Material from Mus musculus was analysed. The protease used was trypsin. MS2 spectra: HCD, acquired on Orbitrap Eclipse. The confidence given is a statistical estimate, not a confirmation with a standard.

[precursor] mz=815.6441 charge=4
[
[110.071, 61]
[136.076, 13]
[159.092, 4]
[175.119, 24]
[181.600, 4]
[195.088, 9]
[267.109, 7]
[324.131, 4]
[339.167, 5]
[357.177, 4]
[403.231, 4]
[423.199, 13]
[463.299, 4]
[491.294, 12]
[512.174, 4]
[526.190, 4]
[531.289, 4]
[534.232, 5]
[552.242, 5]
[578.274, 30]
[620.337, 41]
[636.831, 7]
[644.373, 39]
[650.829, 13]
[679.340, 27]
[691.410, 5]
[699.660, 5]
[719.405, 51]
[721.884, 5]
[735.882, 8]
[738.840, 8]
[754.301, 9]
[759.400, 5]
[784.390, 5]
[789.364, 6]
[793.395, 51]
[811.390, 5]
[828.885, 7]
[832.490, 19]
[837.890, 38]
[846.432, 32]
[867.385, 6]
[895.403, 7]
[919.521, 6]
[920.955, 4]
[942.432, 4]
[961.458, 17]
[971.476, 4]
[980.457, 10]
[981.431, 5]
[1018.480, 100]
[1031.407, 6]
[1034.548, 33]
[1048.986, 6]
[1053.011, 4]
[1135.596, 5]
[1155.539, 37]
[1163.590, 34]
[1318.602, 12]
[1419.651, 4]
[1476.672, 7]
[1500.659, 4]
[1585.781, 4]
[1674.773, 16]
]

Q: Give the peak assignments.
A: 175.119 y1, 403.231 y3, 531.289 y4, 644.373 y5, 759.400 y6, 846.432 y7, 961.458 y8, 1018.480 y9, 1155.539 y10, 578.274 y10 2+, 1318.602 y11, 1419.651 y12, 1476.672 y13, 738.840 y13 2+, 789.364 y14 2+, 1674.773 y15, 837.890 y15 2+, 895.403 y16 2+, 980.457 y18 2+, 1048.986 y19 2+, 699.660 y19 3+, 491.294 b1, 620.337 b2, 719.405 b3, 832.490 b4, 919.521 b5, 1034.548 b6, 1163.590 b7, 650.829 b8 2+, 679.340 b9 2+, 735.882 b10 2+, 1585.781 b11, 793.395 b11 2+, 920.955 b14 2+, 971.476 b15 2+, 1053.011 b16 2+, 828.885 y15-H2O 2+, 784.390 b11-H2O 2+, 463.299 a1, 691.410 a3, 1135.596 a7, 811.390 precursor-NH3 4+, 195.088 internal HG, 267.109 internal EH, 324.131 internal EHG, 357.177 internal DLQ, 423.199 internal HGID, 110.071 H immonium, 136.076 Y immonium, 159.092 W immonium

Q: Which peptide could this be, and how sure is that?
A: (+304.21)-WEVISDEHGIDPTGTYHGDSDLQLDR (99%)

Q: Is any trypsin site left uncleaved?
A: Zero.